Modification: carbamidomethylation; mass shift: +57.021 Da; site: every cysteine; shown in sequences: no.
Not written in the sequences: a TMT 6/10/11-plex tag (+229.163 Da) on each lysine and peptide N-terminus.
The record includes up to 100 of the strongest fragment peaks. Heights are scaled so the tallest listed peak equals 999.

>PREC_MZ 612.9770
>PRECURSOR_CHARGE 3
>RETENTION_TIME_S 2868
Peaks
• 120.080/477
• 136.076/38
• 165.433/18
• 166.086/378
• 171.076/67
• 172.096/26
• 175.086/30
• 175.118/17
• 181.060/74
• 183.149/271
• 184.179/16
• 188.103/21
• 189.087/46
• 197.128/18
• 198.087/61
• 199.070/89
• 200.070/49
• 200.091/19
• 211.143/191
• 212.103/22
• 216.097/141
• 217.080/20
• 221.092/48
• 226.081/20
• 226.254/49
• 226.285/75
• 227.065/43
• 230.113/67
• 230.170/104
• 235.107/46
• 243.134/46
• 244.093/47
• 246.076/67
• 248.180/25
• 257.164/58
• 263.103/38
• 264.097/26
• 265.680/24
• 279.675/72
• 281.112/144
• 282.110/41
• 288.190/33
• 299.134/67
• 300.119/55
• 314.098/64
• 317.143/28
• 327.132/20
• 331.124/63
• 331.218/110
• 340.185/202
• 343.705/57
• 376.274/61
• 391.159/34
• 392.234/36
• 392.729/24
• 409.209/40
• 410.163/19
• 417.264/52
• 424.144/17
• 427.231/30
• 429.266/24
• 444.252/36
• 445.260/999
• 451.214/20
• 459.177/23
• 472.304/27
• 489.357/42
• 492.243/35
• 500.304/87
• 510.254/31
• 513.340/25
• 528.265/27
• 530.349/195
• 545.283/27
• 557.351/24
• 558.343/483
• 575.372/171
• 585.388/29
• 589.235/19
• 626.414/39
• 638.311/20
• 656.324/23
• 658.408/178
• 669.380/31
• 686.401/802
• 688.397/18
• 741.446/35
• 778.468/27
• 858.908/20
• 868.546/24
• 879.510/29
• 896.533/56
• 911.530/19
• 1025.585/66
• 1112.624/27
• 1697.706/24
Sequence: TNLQPLESTQSQDF, high, 99%
Formula: C76[13C]4H126N19[15N]O29 | Monoisotopic mass: 1835.9104 Da | Precursor error: -0.7 ppm | Explained intensity: 72% | Bond coverage: 8 of 13 | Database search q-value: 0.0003 | Protein match: DNA replication complex GINS protein PSF2 (GINS2, Q9Y248) | Measured neutral mass: 1835.909 Da
Peaks accounted for: 445.260 [b2]; 686.401 [b4]; 558.343 [b3]; 120.080 [imm. F]; 166.086 [y1]; 183.149 [PL-CO internal]; 340.185 [PLE internal]; 530.349 [a3]; 211.143 [PL internal]; 658.408 [a4]; 281.112 [y2]; 216.097 [QS internal]; 331.218 [b1]; 230.170 [whole tag]; 199.070 [ES-H2O internal]; 171.076 [ST-H2O internal]; 299.134 [STQ-H2O internal]; 230.113 [TQ internal]; 1025.585 [b7]; 331.124 [SQD internal]; 198.087 [QS-H2O internal]; 896.533 [b6]; 417.264 [a2]; 244.093 [QD internal]; 243.134 [LE internal]; 189.087 [ST internal]; 263.103 [y2-H2O]; 391.159 [y3-H2O]; 669.380 [b4-NH3]; 879.510 [b6-NH3]; 317.143 [STQ internal]; 528.265 [PLEST internal]; 868.546 [a6]; 656.324 [PLESTQ internal]; 212.103 [TQ-H2O internal]; 188.103 [QS-CO internal]; 217.080 [ES internal]

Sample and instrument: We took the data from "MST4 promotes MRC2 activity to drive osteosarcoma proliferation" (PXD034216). organism=Homo sapiens. Protein cleavage by trypsin. How were the spectra acquired? On Orbitrap Fusion, using HCD.